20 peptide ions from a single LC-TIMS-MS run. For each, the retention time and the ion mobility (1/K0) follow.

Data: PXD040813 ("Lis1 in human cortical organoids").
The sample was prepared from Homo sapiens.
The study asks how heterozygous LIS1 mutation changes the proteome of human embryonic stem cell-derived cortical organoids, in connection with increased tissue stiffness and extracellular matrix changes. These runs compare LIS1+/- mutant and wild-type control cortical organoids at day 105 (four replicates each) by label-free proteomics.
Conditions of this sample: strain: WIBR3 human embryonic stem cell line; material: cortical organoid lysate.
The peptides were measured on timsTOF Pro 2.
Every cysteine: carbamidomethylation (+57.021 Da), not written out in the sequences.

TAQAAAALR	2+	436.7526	9.3	0.770
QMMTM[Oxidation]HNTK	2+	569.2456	0.3	0.838
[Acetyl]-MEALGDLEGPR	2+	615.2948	66.5	0.926
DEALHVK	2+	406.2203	7.3	0.737
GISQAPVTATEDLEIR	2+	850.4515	51.5	1.036
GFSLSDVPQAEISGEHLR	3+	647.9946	55.4	0.880
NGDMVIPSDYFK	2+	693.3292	56.5	0.937
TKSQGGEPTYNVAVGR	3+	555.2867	18.7	0.777
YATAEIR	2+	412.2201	12.3	0.778
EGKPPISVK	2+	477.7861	10.3	0.849
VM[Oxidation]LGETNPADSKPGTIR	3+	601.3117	27.7	0.856
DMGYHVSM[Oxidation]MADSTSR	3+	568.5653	29.1	0.816
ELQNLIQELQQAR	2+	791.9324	66.6	1.001
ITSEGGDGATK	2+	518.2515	0.4	0.783
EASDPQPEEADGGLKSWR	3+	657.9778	32.4	0.884
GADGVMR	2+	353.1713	4.9	0.671
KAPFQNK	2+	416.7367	1.6	0.735
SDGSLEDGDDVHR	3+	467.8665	10.8	0.748
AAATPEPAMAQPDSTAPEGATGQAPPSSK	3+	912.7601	35.6	1.057
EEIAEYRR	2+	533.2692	9.4	0.837